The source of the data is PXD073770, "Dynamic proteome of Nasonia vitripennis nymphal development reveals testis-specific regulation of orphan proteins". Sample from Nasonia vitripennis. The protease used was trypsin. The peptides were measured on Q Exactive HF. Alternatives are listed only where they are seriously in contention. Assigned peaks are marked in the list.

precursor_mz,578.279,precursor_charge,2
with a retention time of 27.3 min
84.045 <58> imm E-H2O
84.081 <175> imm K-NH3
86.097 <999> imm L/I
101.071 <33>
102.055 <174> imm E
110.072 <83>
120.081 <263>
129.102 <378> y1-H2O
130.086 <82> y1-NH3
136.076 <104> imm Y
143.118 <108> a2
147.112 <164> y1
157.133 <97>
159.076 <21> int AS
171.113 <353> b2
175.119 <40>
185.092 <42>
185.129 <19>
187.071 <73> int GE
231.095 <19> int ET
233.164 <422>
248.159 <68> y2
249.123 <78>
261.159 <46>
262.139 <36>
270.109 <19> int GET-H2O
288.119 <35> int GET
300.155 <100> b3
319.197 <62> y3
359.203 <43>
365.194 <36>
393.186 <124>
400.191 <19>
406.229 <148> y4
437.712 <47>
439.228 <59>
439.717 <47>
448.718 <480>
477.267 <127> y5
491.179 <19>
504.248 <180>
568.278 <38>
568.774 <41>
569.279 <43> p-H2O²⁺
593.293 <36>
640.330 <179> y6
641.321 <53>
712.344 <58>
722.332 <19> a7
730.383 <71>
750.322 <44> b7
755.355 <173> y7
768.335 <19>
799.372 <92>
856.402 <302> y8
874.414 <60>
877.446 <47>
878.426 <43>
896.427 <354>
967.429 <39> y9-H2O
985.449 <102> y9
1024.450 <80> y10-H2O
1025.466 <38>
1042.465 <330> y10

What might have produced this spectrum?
{"LGETDYASATK": "99%"}

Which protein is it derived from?
Fascin-like domain-containing protein (100120455, A0A7M7G902), residues 504 to 514.

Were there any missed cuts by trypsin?
None present.

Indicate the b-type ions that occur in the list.
b2, b3 and b7.

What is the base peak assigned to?
The peak at m/z 86.097 is the ion imm L/I, which here means the immonium ion of leucine or isoleucine.